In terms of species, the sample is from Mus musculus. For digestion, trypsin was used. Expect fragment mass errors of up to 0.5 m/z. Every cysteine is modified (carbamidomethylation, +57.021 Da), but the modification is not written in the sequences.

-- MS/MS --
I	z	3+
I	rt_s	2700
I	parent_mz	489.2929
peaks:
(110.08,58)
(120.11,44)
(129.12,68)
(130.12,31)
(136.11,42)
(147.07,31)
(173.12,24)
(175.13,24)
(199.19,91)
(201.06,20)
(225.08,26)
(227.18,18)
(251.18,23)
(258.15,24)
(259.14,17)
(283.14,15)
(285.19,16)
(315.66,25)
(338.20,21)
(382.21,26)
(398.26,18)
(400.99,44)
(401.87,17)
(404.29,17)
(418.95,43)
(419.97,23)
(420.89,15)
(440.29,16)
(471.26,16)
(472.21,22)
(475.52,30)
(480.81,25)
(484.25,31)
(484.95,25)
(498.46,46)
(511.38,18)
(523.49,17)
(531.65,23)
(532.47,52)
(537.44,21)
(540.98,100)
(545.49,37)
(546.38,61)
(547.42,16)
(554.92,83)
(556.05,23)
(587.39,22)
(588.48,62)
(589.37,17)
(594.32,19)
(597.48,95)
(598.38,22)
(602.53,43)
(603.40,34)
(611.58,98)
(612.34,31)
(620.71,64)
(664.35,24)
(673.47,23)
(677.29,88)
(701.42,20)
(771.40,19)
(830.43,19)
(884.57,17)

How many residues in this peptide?
12 amino acid residues.

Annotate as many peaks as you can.
382.21  y3 +HLI
597.48  y5 +KS
620.71  y10 2+
677.29  y11 2+ +L
227.18  b2 +LL
511.38  b4 +QR
611.58  b10 2+
338.20  b3-NH3
199.19  a2
110.08  H immonium
120.11  F immonium
598.38  y5 13C

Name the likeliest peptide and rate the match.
{"LLQRFPNKSHLI": "99%"}

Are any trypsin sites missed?
After R4 and K8; 2 in total.